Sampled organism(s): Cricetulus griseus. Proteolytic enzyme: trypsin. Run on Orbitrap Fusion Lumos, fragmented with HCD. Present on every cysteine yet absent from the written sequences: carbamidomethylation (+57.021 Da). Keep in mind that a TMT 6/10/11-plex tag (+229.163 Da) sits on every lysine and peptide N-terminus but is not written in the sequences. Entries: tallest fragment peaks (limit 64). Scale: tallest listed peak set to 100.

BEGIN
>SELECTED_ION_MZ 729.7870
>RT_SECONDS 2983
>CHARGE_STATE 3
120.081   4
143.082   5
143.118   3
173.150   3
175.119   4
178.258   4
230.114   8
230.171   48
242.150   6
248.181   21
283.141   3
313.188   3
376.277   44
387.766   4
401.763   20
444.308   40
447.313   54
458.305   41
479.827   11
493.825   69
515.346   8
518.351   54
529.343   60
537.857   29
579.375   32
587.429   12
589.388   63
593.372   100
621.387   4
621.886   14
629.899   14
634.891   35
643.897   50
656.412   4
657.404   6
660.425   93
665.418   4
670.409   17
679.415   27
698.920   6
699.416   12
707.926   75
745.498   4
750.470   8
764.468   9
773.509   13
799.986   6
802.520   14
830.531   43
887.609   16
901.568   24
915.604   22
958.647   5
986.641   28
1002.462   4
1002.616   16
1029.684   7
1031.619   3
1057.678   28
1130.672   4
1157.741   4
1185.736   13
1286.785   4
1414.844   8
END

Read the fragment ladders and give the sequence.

From precursor m/z 729.7870 and charge 3+, the neutral mass comes to 2186.339 Da.

y ions in order from the C-terminus, measured from water plus a proton (19.018):
y1 376.277: +357.259 = K(+229.16)
y2 447.313: +71.036 = A
y3 518.351: +71.038 = A
y4 589.388: +71.037 = A
y5 660.425: +71.037 = A
y6 773.509: +113.084 = L/I
y7 830.531: +57.022 = G
y8 901.568: +71.037 = A
y9 1002.616: +101.048 = T
y10 1130.672: +128.056 = Q
Gap from the last y ion to MH+: 1056.67 = an unread stretch

b series, N-terminal end first, starting from the mass of a proton (1.007):
b1 587.429: +586.422 = K(+229.16) with the terminal +229.16
b3 745.498: +158.069 = a gap that could be A + S, or G + T
b4 802.520: +57.022 = G
b5 915.604: +113.084 = L/I
b6 986.641: +71.037 = A
b7 1057.678: +71.037 = A
b8 1185.736: +128.058 = Q
b9 1286.785: +101.049 = T
b? 1414.844: +128.059 = a gap that could be Q, or A + G

Partial sequence: K(158.069 Da)GLAAQTAGLAAAAK. Any L could be I.

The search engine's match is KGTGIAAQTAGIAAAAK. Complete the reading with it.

Gap 158.069 -> GT (158.069)
Its calculated mass is 2186.336 Da, and the precursor gives 2186.339.

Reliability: very strong
Assigned peaks: y1 = 376.28, y2 = 447.31, y3 = 518.35, y4 = 589.39, y5 = 660.43, y6 = 773.51, y7 = 830.53, y8 = 901.57, y9 = 1002.62, y10 = 1130.67, b1 = 587.43, b3 = 745.50, b4 = 802.52, b4++ = 401.76, b5 = 915.60, b5++ = 458.31, b6 = 986.64, b6++ = 493.83, b7 = 1057.68, b7++ = 529.34, b8 = 1185.74, b8++ = 593.37, b9 = 1286.79, b9++ = 643.90, b10++ = 679.42, b11 = 1414.84, b11++ = 707.93, b12++ = 764.47, b13++ = 799.99, b9-H2O++ = 634.89, b10-H2O++ = 670.41, b11-H2O++ = 698.92, b11-NH3++ = 699.42, a5 = 887.61, a6 = 958.65, a7 = 1029.68, a8 = 1157.74, internal-AA = 143.08, internal-QT = 230.11, internal-GIA = 242.15, internal-GIAA = 313.19, whole tag = 230.17